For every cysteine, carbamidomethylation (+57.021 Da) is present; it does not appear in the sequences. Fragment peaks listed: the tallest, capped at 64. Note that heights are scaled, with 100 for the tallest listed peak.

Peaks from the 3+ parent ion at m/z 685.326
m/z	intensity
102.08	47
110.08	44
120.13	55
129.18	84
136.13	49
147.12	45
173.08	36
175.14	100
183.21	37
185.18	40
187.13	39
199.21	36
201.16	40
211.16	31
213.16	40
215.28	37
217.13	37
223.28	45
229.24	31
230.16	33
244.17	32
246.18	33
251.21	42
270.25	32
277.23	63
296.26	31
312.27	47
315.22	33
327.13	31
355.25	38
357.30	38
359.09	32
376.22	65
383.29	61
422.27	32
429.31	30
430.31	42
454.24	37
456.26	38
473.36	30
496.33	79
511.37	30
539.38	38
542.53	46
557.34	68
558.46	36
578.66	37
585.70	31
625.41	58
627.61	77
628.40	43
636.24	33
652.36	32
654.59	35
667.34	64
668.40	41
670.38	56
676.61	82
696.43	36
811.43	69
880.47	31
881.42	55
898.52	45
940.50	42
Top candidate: [Gln->pyro-Glu]-QTDKTILDSEEDAELAHR
Est. probability: 99%
Modified residues: cyclisation to pyroglutamate on the N-terminus
Chemical formula: C85H136N24O35
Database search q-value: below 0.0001
Identified fragments:
175.14 → y1
496.33 → y4
811.43 → y7
557.34 → b5
383.29 → y3
625.41 → y5
670.38 → b6
312.27 → y2
898.52 → b8
110.08 → immonium H
940.50 → y8
185.18 → a2
213.16 → b2
456.26 → b4
696.43 → y6
636.24 → y11^2

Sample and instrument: The sample: organism: Salmonella enterica serovar Typhimurium; material: cells; medium: M9CA medium with glucose. The proteins had been digested by trypsin. Run on Orbitrap Fusion Lumos. Fragment tolerance: 0.5 m/z.